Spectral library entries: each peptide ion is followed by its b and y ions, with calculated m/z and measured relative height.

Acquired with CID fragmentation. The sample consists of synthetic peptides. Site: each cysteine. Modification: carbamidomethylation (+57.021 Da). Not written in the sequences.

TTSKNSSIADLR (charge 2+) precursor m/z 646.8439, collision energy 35
(203.10,1) b2
(288.20,100) y2
(290.13,1) b3
(310.16,1) b6++
(353.67,1) b7++
(381.21,1) y7++
(403.23,4) y3
(410.21,1) b8++
(418.23,3) b4
(438.23,1) y8++
(474.27,9) y4
(502.28,11) y9++
(503.25,1) b10++
(532.27,9) b5
(545.80,39) y10++
(559.79,1) b11++
(587.35,9) y5
(596.32,7) y11++
(619.30,6) b6
(674.38,13) y6
(706.34,2) b7
(761.42,26) y7
(819.42,4) b8
(875.46,61) y8
(890.46,3) b9
(1003.55,5) y9
(1005.48,78) b10
(1090.59,8) y10
(1118.57,2) b11

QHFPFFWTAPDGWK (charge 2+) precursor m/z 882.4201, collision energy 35
(266.12,5) b2
(333.19,3) y2
(390.21,12) y3
(413.19,18) b3
(505.24,7) y4
(510.25,11) b4
(546.26,4) b8++
(554.27,5) y9++
(602.29,41) y5
(657.31,8) b5
(673.33,23) y6
(676.33,14) y11++
(716.33,13) b12++
(749.86,33) y12++
(774.38,44) y7
(804.38,20) b6
(809.37,31) b13++
(818.39,100) y13++
(960.46,34) y8
(990.46,7) b7
(1091.51,5) b8
(1107.53,18) y9
(1162.55,13) b9
(1254.59,5) y10
(1259.60,11) b10
(1351.65,95) y11
(1374.63,10) b11
(1431.65,1) b12
(1498.72,34) y12
(1617.73,5) b13
(1635.77,4) y13

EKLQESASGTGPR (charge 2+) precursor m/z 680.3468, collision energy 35
(258.14,12) b2
(272.17,6) y2
(287.65,1) y6++
(323.17,1) y7++
(329.19,18) y3
(366.69,1) y8++
(371.23,35) b3
(430.24,8) y4
(431.21,2) y9++
(437.22,1) b8++
(487.26,24) y5
(495.24,1) y10++
(499.29,7) b4
(516.25,1) b10++
(544.76,1) b11++
(551.78,3) y11++
(574.29,47) y6
(593.29,8) b12++
(615.83,26) y12++
(628.33,22) b5
(645.33,36) y7
(715.36,4) b6
(732.36,100) y8
(786.40,8) b7
(861.41,96) y9
(873.43,5) b8
(930.45,4) b9
(989.46,79) y10
(1031.50,7) b10
(1088.52,4) b11
(1102.55,90) y11
(1185.57,2) b12
(1230.64,1) y12

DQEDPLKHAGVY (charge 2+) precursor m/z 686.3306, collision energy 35
(244.09,19) b2
(281.15,3) y2
(338.17,5) y3
(373.14,11) b3
(394.23,1) y7++
(409.21,4) y4
(413.70,1) b7++
(442.75,7) y8++
(482.23,3) b8++
(488.16,19) b4
(500.27,5) y9++
(517.75,15) b9++
(546.26,47) b10++
(546.27,47) y5
(564.79,9) y10++
(585.22,2) b5
(595.79,100) b11++
(628.82,29) y11++
(674.36,7) y6
(698.30,6) b6
(787.45,2) y7
(826.39,2) b7
(884.50,59) y8
(963.45,2) b8
(999.53,13) y9
(1034.49,9) b9
(1091.51,4) b10
(1128.57,7) y10
(1190.58,2) b11
(1256.63,1) y11

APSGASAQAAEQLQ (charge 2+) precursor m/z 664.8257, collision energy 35
(256.13,2) b3
(260.16,29) y2
(313.15,2) b4
(384.19,8) b5
(388.22,90) y3
(471.22,25) b6
(517.26,36) y4
(542.26,19) b7
(588.30,27) y5
(659.34,1) y6
(670.32,6) b8
(741.35,33) b9
(787.39,19) y7
(812.39,62) b10
(858.43,9) y8
(941.43,55) b11
(945.46,12) y9
(1016.50,1) y10
(1069.49,70) b12
(1073.52,3) y11
(1182.57,100) b13

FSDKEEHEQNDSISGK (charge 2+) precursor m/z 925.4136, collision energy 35
(291.17,25) y3
(350.13,2) b3
(404.25,5) y4
(478.23,8) b4
(489.23,1) y9++
(491.28,58) y5
(557.76,1) y10++
(565.74,1) b9++
(606.31,15) y6
(607.27,29) b5
(622.76,2) b10++
(680.28,7) b11++
(686.80,2) y12++
(720.35,26) y7
(723.79,8) b12++
(736.31,33) b6
(750.85,100) y13++
(780.33,14) b13++
(808.36,31) y14++
(823.85,23) b14++
(848.41,35) y8
(852.36,31) b15++
(873.37,49) b7
(977.45,51) y9
(1002.42,46) b8
(1114.51,81) y10
(1130.47,24) b9
(1243.55,51) y11
(1244.52,37) b10
(1359.54,75) b11
(1372.60,38) y12
(1446.58,9) b12
(1500.69,1) y13
(1559.66,42) b13
(1615.72,1) y14
(1646.69,7) b14
(1702.75,1) y15
(1703.71,3) b15

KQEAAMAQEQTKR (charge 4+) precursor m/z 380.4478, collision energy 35
(129.08,2) b2++
(152.11,1) y2++
(175.12,1) y1
(193.61,1) b3++
(221.13,1) y5+++
(229.12,4) b4++
(257.16,1) b2
(263.81,1) y6+++
(264.64,12) b5++
(266.66,1) y4++
(287.49,12) y7+++
(303.21,1) y2
(330.16,6) b6++
(331.17,53) y8+++
(331.19,53) y5++
(354.85,11) y9+++
(365.68,9) b7++
(386.20,7) b3
(395.21,17) y6++
(404.26,1) y3
(429.71,1) b8++
(430.73,74) y7++
(448.89,1) b12+++
(457.24,18) b4
(494.23,1) b9++
(496.25,100) y8++
(528.28,32) b5
(531.77,13) y9++
(532.32,13) y4
(558.26,1) b10++
(567.29,1) y10++
(659.32,4) b6
(661.36,1) y5
(730.36,1) b7

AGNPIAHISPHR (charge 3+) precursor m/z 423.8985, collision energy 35
(129.07,3) b2
(175.12,2) y1
(205.12,1) y3++
(243.11,9) b3
(248.63,1) y4++
(305.18,1) y5++
(312.18,1) y2
(331.17,1) b7++
(340.16,2) b4
(373.71,4) y6++
(387.72,3) b8++
(409.23,14) y7++
(409.23,14) y3
(431.23,2) b9++
(453.25,1) b5
(465.77,4) y8++
(496.26,3) y4
(514.29,100) y9++
(524.28,1) b6
(548.29,1) b11++
(571.31,22) y10++
(599.83,15) y11++
(609.35,1) y5
(661.34,1) b7
(746.41,1) y6
(774.43,1) b8
(817.44,1) y7
(861.46,1) b9
(930.53,1) y8

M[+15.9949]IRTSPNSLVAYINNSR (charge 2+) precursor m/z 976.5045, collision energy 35
(376.19,2) y3
(417.23,5) b3
(452.22,4) b8++
(490.24,12) y4
(518.28,4) b4
(525.29,4) y9++
(558.30,4) b10++
(593.82,11) b11++
(603.32,25) y5
(605.31,13) b5
(674.35,6) y12++
(675.35,9) b12++
(702.36,9) b6
(766.38,25) y6
(768.39,14) y14++
(816.40,12) b7
(837.42,48) y7
(846.44,35) y15++
(889.45,19) b16++
(903.44,31) b8
(936.49,100) y8
(1016.52,11) b9
(1049.57,7) y9
(1115.59,15) b10
(1136.61,16) y10
(1186.62,15) b11
(1250.65,4) y11
(1347.70,38) y12
(1349.69,11) b12
(1434.73,34) y13
(1462.77,16) b13
(1535.78,28) y14
(1576.82,9) b14
(1690.86,4) b15
(1691.88,9) y15
(1777.89,11) b16
(1804.97,3) y16

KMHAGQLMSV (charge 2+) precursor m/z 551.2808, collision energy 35
(205.12,26) y2
(260.14,5) b2
(263.13,1) b5++
(327.16,1) b6++
(336.16,9) y3
(383.71,14) b7++
(397.20,17) b3
(449.23,74) b8++
(449.24,74) y4
(468.24,18) b4
(487.23,1) y9++
(492.74,100) b9++
(525.26,7) b5
(577.30,1) y5
(634.32,6) y6
(653.32,17) b6
(705.36,9) y7
(766.40,33) b7
(842.42,11) y8
(897.44,62) b8
(973.46,4) y9
(984.48,4) b9

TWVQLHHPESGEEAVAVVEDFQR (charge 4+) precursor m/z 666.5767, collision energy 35
(225.63,1) y3++
(283.14,1) y4++
(288.13,1) b2
(303.18,2) y2
(383.21,1) b6++
(387.20,1) b3
(397.20,5) y6++
(405.87,1) b10+++
(446.73,6) y7++
(450.25,8) y3
(482.25,7) y8++
(500.26,2) b8++
(515.26,1) b4
(534.58,5) b14+++
(564.78,3) b9++
(565.27,21) y4
(567.61,22) b15+++
(591.28,49) b16+++
(608.30,1) b10++
(624.31,100) b17+++
(628.35,4) b5
(631.82,5) y11++
(636.81,23) b11++
(657.33,88) b18+++
(679.32,1) y18+++
(694.32,41) y5
(696.34,2) y12++
(700.34,8) b19+++
(701.33,2) b12++
(738.69,4) b20+++
(759.70,1) y20+++
(765.85,1) b13++
(787.71,11) b21+++
(792.72,5) y21+++
(793.38,30) y6
(801.37,16) b14++
(850.90,24) b15++
(881.42,1) y16++
(886.42,61) b16++
(892.45,12) y7
(902.46,1) b7
(935.96,40) b17++
(949.95,2) y17++
(963.49,4) y8
(985.49,6) b18++
(1018.48,1) y18++
(1062.56,1) y9
(1107.53,6) b20++
(1128.56,1) b9
(1133.59,1) y10
(1181.06,1) b21++
(1272.61,1) b11

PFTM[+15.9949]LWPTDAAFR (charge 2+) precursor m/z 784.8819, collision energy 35
(245.13,2) b2
(322.19,2) y2
(346.18,4) b3
(393.22,2) y3
(464.26,15) y4
(482.24,1) y8++
(493.21,8) b4
(538.78,1) y9++
(579.29,4) y5
(606.30,22) b5
(612.30,1) y10++
(662.82,4) y11++
(680.34,3) y6
(736.36,1) y12++
(777.39,100) y7
(792.37,9) b6
(889.43,1) b7
(963.47,53) y8
(990.48,1) b8
(1076.55,14) y9
(1105.50,5) b9
(1176.54,1) b10
(1223.59,5) y10
(1247.58,2) b11
(1324.64,8) y11
(1394.64,2) b12
(1471.70,1) y12

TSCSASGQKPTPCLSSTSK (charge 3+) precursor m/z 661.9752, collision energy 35
(189.09,3) b2
(234.14,2) y2
(255.13,2) y5++
(335.19,1) y3
(349.12,3) b3
(422.22,2) y4
(436.15,6) b4
(440.22,26) y8++
(454.20,4) b9++
(502.73,3) b10++
(507.19,9) b5
(509.26,7) y5
(539.27,20) y10++
(553.25,7) b11++
(594.22,8) b6
(601.78,7) b12++
(603.31,16) y11++
(622.34,9) y6
(651.24,7) b7
(667.34,1) y12++
(681.79,2) b13++
(695.85,46) y13++
(738.33,1) b14++
(779.30,6) b8
(781.85,8) b15++
(782.37,8) y7
(818.40,78) y16++
(825.37,2) b16++
(875.89,1) b17++
(879.42,22) y8
(898.42,100) y17++
(907.39,10) b9
(941.94,6) y18++
(980.47,1) y9
(1004.45,1) b10
(1077.52,12) y10
(1105.49,7) b11
(1205.62,1) y11